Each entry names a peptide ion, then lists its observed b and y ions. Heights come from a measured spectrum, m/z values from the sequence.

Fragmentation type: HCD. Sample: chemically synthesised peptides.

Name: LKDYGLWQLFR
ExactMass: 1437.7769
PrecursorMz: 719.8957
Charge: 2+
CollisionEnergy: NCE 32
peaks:
1325.700/2% (y10)
1264.672/1% (b10)
1197.605/100% (y9)
1117.604/1% (b9)
1082.578/43% (y8)
1004.520/1% (b8)
919.515/44% (y7)
876.461/2% (b7)
862.493/11% (y6)
749.409/29% (y5)
690.382/4% (b6)
663.354/34% (y10(2+))
577.298/5% (b5)
563.330/11% (y4)
520.277/3% (b4)
502.764/1% (b8(2+))
435.271/7% (y3)
357.213/19% (b3)
322.187/8% (y2)
242.186/18% (b2)
175.119/10% (y1)
//

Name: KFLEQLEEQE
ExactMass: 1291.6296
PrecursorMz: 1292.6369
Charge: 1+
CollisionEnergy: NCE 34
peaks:
1145.584/36% (b9)
1017.525/79% (b8)
888.483/87% (b7)
759.440/100% (b6)
646.356/72% (b5)
534.204/5% (y4)
518.297/50% (b4)
405.162/9% (y3)
389.255/45% (b3)
276.171/19% (b2)
276.119/25% (y2)
148.060/6% (y1)
//

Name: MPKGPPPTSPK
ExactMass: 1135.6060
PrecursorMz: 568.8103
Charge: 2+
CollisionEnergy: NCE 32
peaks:
1005.573/14% (y10)
908.520/31% (y9)
893.455/10% (b9)
806.423/2% (b8)
780.425/100% (y8)
723.404/44% (y7)
705.375/2% (b7)
626.351/18% (y6)
529.298/7% (y5)
511.270/3% (b5)
503.290/63% (y10(2+))
454.764/53% (y9(2+))
414.217/18% (b4)
362.205/8% (y7(2+))
357.195/16% (b3)
331.198/7% (y3)
313.679/1% (y6(2+))
244.166/27% (y2)
229.101/10% (b2)
147.113/5% (y1)
//

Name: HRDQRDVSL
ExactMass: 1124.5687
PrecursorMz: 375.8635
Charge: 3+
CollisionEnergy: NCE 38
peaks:
537.253/4% (b4)
454.228/4% (b7(2+))
409.194/27% (b3)
404.694/100% (b6(2+))
347.181/14% (b5(2+))
294.167/6% (b2)
269.130/2% (b4(2+))
219.134/6% (y2)
205.101/4% (b3(2+))
147.587/2% (b2(2+))
132.102/22% (y1)
110.071/42% (imm(H))
//

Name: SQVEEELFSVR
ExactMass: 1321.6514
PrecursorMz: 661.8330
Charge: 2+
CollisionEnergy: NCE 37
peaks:
1107.568/45% (y9)
1008.500/44% (y8)
879.457/30% (y7)
750.414/20% (y6)
621.372/23% (y5)
618.317/1% (y10(2+))
573.251/1% (b5)
554.288/1% (y9(2+))
508.288/17% (y4)
444.209/1% (b4)
361.219/14% (y3)
315.166/9% (b3)
274.187/4% (y2)
216.098/100% (b2)
175.119/21% (y1)
//

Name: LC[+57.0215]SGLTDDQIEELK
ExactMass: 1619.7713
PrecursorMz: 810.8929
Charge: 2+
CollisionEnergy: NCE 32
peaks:
1507.694/5% (y13)
1347.664/100% (y12)
1260.632/38% (y11)
1203.610/17% (y10)
1090.526/99% (y9)
989.479/38% (y8)
874.452/26% (y7)
759.425/20% (y6)
754.351/7% (y13(2+))
631.366/24% (y5)
531.260/6% (b5)
518.282/52% (y4)
418.175/29% (b4)
389.239/28% (y3)
361.154/8% (b3)
274.122/90% (b2)
260.197/39% (y2)
147.113/34% (y1)
//

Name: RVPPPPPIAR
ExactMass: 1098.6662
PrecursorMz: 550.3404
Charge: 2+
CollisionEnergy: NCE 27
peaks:
943.572/42% (y9)
925.562/28% (b9)
854.525/11% (b8)
844.504/100% (y8)
747.451/10% (y7)
650.398/6% (y6)
547.335/4% (b5)
450.282/3% (b4)
422.756/31% (y8(2+))
371.224/9% (b7(2+))
353.230/3% (b3)
325.703/5% (y6(2+))
322.698/14% (b6(2+))
256.177/55% (b2)
246.156/3% (y2)
175.119/47% (y1)
//